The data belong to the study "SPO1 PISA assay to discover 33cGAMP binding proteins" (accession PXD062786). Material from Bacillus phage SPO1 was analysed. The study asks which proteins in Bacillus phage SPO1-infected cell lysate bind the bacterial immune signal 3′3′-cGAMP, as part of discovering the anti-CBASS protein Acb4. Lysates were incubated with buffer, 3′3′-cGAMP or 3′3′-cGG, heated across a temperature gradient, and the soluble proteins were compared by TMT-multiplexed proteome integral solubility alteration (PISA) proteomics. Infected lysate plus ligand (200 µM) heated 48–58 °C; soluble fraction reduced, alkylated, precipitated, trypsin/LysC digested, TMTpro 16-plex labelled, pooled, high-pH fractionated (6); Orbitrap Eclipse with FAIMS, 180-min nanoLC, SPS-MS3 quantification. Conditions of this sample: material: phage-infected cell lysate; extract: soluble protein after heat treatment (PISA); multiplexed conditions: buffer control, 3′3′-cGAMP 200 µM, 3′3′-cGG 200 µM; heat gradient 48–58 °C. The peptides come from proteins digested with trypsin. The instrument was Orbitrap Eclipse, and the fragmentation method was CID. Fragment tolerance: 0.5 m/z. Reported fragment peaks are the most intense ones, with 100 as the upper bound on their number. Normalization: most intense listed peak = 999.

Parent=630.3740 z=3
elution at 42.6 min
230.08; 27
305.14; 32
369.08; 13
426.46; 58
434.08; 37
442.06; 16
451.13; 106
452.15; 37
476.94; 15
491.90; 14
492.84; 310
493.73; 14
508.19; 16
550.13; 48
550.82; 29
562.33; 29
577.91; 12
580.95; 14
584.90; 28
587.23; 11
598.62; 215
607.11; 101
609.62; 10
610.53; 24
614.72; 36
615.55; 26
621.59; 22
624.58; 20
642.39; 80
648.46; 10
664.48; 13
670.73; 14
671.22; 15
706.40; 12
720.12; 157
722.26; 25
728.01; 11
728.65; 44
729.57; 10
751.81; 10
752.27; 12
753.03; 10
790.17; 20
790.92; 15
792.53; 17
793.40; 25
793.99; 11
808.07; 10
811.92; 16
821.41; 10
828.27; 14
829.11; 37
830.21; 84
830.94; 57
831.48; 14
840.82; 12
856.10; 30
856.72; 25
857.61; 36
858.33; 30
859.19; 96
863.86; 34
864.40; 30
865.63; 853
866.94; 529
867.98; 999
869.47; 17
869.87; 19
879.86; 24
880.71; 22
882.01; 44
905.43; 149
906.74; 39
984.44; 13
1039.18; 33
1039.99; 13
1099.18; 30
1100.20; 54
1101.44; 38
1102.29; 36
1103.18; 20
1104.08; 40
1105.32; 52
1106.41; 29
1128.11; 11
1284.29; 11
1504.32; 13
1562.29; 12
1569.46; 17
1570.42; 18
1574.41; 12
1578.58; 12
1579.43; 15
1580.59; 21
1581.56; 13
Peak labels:
ion	m/z
b1	434.08
y1	451.13
y1 isotope	452.15
y3++	492.84
y4++	550.13
b2	562.33
y5++	614.72
b7++	720.12
y7++	728.65
y2-H2O	865.63
b5	905.43
Proposed peptide: (tmtpro)-EQVEDTK(tmtpro)K(tmtpro) - high
Formula: C64[13C]21H144N14[15N]6O26; Calculated mass: 1888.1087 Da; Precursor error: -4.5 ppm; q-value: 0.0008; Measured neutral mass: 1888.100 Da; Order taken from the database: T6-K7